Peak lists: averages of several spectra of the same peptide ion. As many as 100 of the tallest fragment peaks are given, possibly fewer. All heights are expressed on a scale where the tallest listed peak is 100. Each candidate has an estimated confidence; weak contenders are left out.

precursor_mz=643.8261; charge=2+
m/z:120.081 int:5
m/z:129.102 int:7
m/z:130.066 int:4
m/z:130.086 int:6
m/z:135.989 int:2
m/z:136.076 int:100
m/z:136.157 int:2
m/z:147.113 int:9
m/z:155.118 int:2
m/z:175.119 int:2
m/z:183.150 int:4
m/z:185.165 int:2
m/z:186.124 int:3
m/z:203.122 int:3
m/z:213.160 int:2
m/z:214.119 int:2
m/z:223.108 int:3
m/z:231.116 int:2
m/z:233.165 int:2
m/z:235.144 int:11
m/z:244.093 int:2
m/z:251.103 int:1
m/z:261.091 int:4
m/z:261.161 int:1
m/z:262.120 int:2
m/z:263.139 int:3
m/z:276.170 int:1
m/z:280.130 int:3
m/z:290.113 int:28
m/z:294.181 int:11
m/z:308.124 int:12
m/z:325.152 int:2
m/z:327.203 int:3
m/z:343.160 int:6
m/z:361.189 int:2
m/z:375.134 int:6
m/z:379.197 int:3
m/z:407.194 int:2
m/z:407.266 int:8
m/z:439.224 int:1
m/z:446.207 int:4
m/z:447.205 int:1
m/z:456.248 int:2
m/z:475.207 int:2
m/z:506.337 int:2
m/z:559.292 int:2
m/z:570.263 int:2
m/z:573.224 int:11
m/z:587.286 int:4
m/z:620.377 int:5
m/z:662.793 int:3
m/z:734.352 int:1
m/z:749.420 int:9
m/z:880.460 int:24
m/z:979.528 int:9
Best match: GSYVMENVLFK - 0.99
Mods: none | Calculated monoisotopic mass: 1285.6377 Da | Bonds covered: 8 of 10 | Protein: 2-methylcitrate dehydratase (prpD, P77243) | Order taken from the database: G1-Y3
Marked peaks: 120.081 -> imm. F, 129.102 -> y1-H2O, 130.086 -> y1-NH3, 136.076 -> imm. Y, 147.113 -> y1, 185.165 -> int VL-CO, 186.124 -> int NV-CO, 203.122 -> int VM-CO, 213.160 -> int VL, 214.119 -> int NV, 223.108 -> int SY-CO, 231.116 -> int VM, 233.165 -> int LF-CO, 235.144 -> int YV-CO, 244.093 -> int EN, 251.103 -> int SY, 261.091 -> int ME, 261.161 -> int LF, 263.139 -> int YV, 276.170 -> y2-H2O, 280.130 -> a3, 290.113 -> b3-H2O, 294.181 -> y2, 308.124 -> b3, 325.152 -> int ENV-H2O, 327.203 -> int NVL, 343.160 -> int ENV, 375.134 -> int MEN, 379.197 -> a4, 407.194 -> b4, 407.266 -> y3, 456.248 -> int ENVL, 506.337 -> y4, 620.377 -> y5, 749.420 -> y6, 880.460 -> y7, 979.528 -> y8

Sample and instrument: The sample material stems from Escherichia coli. Fragmentation | HCD.